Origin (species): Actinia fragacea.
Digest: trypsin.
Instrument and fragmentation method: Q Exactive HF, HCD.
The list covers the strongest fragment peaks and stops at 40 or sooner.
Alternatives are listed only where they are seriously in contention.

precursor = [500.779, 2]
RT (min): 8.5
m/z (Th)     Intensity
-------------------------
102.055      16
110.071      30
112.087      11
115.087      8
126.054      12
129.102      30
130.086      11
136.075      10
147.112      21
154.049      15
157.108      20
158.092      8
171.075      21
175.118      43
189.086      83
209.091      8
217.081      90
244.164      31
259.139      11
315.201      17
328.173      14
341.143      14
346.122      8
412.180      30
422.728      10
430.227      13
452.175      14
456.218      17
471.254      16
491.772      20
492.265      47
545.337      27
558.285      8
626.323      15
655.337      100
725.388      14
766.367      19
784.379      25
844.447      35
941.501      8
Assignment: RPSN[+0.9840]AVVTR (98%)
Molecular formula: C41H73N15O14; Matched intensity: 29%; From protein: Melanotransferrin-like (LOC116303713, A0A6P8IS45); Position in protein: 277-285
Peak annotations:
ion	m/z
y1	175.12
y5	545.34
y8	844.45
y8++	422.73
b4	456.22
b6	626.32
b7	725.39
y1-H2O	157.11
y1-NH3	158.09
y2-NH3	259.14
precursor-H2O++	491.77
precursor-NH3++	492.27
imm. R-NH3	112.09